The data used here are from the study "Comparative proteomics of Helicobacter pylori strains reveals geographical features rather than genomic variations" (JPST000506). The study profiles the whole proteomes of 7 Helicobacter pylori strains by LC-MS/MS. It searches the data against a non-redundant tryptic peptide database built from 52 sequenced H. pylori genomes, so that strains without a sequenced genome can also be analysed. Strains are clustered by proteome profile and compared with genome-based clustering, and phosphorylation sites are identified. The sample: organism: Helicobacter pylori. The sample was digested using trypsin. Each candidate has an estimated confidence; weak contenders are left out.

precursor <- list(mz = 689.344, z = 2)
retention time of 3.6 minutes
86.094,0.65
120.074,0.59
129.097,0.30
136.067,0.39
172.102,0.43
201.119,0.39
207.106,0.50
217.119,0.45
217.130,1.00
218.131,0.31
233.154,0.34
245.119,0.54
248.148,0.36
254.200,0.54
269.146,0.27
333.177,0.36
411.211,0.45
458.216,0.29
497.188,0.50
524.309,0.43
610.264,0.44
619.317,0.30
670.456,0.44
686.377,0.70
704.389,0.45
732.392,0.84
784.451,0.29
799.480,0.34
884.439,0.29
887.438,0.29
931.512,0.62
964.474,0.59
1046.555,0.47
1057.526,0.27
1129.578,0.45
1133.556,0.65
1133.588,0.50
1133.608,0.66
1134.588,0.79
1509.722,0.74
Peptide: MLSDFFILYTK
Confidence: confident
Runners-up: none close
Formula: C67H100N12O17S
Explained intensity: 25%
Cleavages seen: 6 of 10
Fragment assignments: 411.211 (y3); 524.309 (y4); 784.451 (y6); 931.512 (y7); 1046.555 (y8); 1133.588 (y9); 217.130 (a2); 86.094 (immonium L/I); 218.131 (a2 M+1)